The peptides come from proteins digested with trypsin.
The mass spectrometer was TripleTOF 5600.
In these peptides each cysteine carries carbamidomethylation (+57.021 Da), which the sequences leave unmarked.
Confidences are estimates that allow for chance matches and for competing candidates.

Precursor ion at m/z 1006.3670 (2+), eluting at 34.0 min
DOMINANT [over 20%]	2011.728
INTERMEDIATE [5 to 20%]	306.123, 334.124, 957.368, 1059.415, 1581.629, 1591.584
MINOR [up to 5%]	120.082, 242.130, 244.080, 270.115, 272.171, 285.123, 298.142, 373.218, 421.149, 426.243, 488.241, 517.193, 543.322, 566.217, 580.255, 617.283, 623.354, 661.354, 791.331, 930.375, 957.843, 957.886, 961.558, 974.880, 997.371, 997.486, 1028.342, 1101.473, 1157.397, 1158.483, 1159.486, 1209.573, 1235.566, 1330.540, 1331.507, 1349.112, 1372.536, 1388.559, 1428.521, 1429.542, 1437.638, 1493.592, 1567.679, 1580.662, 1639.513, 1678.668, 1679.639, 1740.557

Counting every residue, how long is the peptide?
It contains 16 residues.

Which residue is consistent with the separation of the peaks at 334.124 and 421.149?
The difference is 87.025, which corresponds to serine (S), residue mass 87.032.

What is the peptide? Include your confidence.
M[+15.9949]WSYGDVES[+79.9663]DEEDTPR
How sure: highly likely
Alternatives: MW[+15.9949]SYGDVES[+79.9663]DEEDTPR (less likely)
Too few site-determining ions to place the modification firmly.

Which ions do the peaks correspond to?
272.171 y2, 373.218 y3, 488.241 y4, 617.283 y5, 1028.342 y8, 1157.397 y9, 1428.521 y12, 1591.584 y13, 334.124 b2, 421.149 b3, 1639.513 b13, 1740.557 b14, 930.375 y8-H3PO4, 1059.415 y9-H3PO4, 1158.483 y10-H3PO4, 1330.540 y12-H3PO4, 1493.592 y13-H3PO4, 1580.662 y14-H3PO4, 566.217 b4-H2O, 791.331 b7-CH4SO, 306.123 a2, 957.368 p-H3PO4 2+, 997.371 p-H2O 2+, 2011.728 p

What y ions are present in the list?
y2, y3, y4, y5, y8, y9, y12 and y13.

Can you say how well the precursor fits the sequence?
The expected m/z is 1006.3668, making the error +0.2 ppm.